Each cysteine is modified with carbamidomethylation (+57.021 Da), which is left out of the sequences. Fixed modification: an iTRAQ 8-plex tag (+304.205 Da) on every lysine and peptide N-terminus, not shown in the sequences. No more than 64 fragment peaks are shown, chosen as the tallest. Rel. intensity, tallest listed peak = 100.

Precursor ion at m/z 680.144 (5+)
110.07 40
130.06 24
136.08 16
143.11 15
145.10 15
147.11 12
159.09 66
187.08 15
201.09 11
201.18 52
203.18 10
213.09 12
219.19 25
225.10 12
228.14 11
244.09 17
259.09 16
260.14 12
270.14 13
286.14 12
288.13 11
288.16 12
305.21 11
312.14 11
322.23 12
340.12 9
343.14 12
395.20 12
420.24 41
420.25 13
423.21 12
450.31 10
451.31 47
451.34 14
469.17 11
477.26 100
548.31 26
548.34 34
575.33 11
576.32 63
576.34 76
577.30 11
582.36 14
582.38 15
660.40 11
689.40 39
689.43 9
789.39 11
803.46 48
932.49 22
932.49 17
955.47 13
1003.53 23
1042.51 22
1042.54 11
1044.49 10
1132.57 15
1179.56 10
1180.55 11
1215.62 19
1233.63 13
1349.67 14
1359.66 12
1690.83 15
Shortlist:
* DGVLNEAETWSSLLLDGLHSDEEMK	99%
Modifications: only the fixed ones; Elemental formula: C133[13C]14H234N36[15N]2O51S; Share of listed intensity explained: 56%; Cleavages seen: 17 of 24; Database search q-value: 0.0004; Observed mass: 3395.684 Da; Order taken from the database: W10-L13, L15-D16, G17-L18, D21-E23
Explained peaks: 110.07 = Imm-H, 159.09 = Imm-W, 244.09 = NE internal, 259.09 = EE internal, 288.13 = TW internal, 305.21 = intact tag, 395.20 = GLHS internal, 420.24 = b1, 451.31 = y1, 477.26 = b2, 548.34 = a3, 576.34 = b3, 582.36 = y2, 689.40 = b4, 789.39 = y11 2+, 803.46 = b5, 932.49 = b6, 955.47 = y5, 1003.53 = b7, 1042.51 = y6, 1132.57 = b8, 1179.56 = y7, 1215.62 = b9-H2O, 1233.63 = b9, 1349.67 = y9, 1690.83 = y12

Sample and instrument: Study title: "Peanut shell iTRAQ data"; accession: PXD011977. The biological material was derived from Arachis hypogaea. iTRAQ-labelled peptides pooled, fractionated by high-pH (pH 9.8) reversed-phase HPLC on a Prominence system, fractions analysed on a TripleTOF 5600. The sample: run type: fraction series; material: shell; extract: high-pH reversed-phase peptide fraction; itraq channels: mixed treatment conditions. The protease here was trypsin. Spectrometer: TripleTOF 5600.